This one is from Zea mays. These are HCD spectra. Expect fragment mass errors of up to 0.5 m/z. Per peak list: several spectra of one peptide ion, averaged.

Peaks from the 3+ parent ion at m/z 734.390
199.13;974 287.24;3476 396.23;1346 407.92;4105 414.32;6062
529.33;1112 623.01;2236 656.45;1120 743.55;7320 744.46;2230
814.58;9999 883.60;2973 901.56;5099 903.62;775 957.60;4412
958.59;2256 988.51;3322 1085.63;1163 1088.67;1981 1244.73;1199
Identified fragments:
957.60  y9
1085.63  y10
743.55  b7
814.58  b8
407.92  b8++
901.56  b9
988.51  b10
1244.73  b12
623.01  b12++
287.24  b2-NH3
883.60  b9-H2O
1088.67  a11
744.46  b7 13C
958.59  y9 13C
Candidates, best first: {"FRPASIAASSQQSSLEKPPLS": "very likely, 90%"}
Modified residues: none | Elemental formula: C96H157N27O32 | Matched intensity: 82% | Backbone bonds with an ion: 6 of 20 | Residues the ladder does not order: F1-A7, S13-S21